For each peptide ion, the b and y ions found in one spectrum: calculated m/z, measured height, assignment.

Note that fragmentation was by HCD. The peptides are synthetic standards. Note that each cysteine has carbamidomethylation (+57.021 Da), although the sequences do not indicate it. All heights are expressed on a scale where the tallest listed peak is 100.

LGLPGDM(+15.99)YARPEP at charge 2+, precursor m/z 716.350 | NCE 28
Mz=116.071, ab=1, annotation=y1 | Mz=171.113, ab=2, annotation=b2 | Mz=284.197, ab=2, annotation=b3 | Mz=342.166, ab=2, annotation=y3 |
Mz=498.267, ab=3, annotation=y4 | Mz=526.229, ab=1, annotation=y9^2+ | Mz=569.304, ab=3, annotation=y5 | Mz=574.756, ab=100, annotation=y10^2+ |
Mz=594.298, ab=1, annotation=b11^2+ | Mz=631.298, ab=5, annotation=y11^2+ | Mz=658.819, ab=1, annotation=b12^2+ | Mz=732.367, ab=3, annotation=y6 |
Mz=879.403, ab=4, annotation=y7 | Mz=994.430, ab=2, annotation=y8 | Mz=1051.451, ab=6, annotation=y9 | Mz=1090.535, ab=2, annotation=b10 |
Mz=1148.504, ab=13, annotation=y10

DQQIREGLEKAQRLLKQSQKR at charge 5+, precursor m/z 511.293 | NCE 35
Mz=175.119, ab=50, annotation=y1 | Mz=244.093, ab=53, annotation=b2 | Mz=259.656, ab=7, annotation=y4^2+ | Mz=303.214, ab=9, annotation=y2 |
Mz=321.172, ab=3, annotation=b5^2+ | Mz=323.685, ab=10, annotation=y5^2+ | Mz=372.151, ab=13, annotation=b3 | Mz=387.733, ab=5, annotation=y6^2+ |
Mz=431.272, ab=9, annotation=y3 | Mz=452.613, ab=19, annotation=y11^3+ | Mz=495.311, ab=53, annotation=y12^3+ | Mz=500.817, ab=2, annotation=y8^2+ |
Mz=518.305, ab=100, annotation=y4 | Mz=538.325, ab=41, annotation=y13^3+ | Mz=576.020, ab=7, annotation=y14^3+ | Mz=595.027, ab=19, annotation=y15^3+ |
Mz=638.041, ab=10, annotation=y16^3+ | Mz=642.897, ab=16, annotation=y10^2+ | Mz=646.363, ab=29, annotation=y5 | Mz=678.415, ab=63, annotation=y11^2+ |
Mz=690.075, ab=6, annotation=y17^3+ | Mz=742.463, ab=25, annotation=y12^2+ | Mz=774.458, ab=8, annotation=y6 | Mz=806.984, ab=11, annotation=y13^2+

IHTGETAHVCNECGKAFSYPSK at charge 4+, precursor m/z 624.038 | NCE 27
Mz=147.113, ab=7, annotation=y1 | Mz=251.150, ab=33, annotation=b2 | Mz=331.198, ab=13, annotation=y3 | Mz=424.206, ab=5, annotation=b8^2+ |
Mz=572.776, ab=5, annotation=y10^2+ | Mz=581.293, ab=6, annotation=y5 | Mz=595.268, ab=6, annotation=y15^3+ | Mz=675.299, ab=6, annotation=b12^2+ |
Mz=710.347, ab=7, annotation=b7 | Mz=714.651, ab=22, annotation=y19^3+ | Mz=748.333, ab=100, annotation=y20^3+ | Mz=774.334, ab=14, annotation=y13^2+ |
Mz=794.020, ab=6, annotation=y21^3+ | Mz=799.398, ab=11, annotation=y7 | Mz=823.869, ab=9, annotation=y14^2+ | Mz=892.398, ab=7, annotation=y15^2+ |
Mz=978.441, ab=6, annotation=y17^2+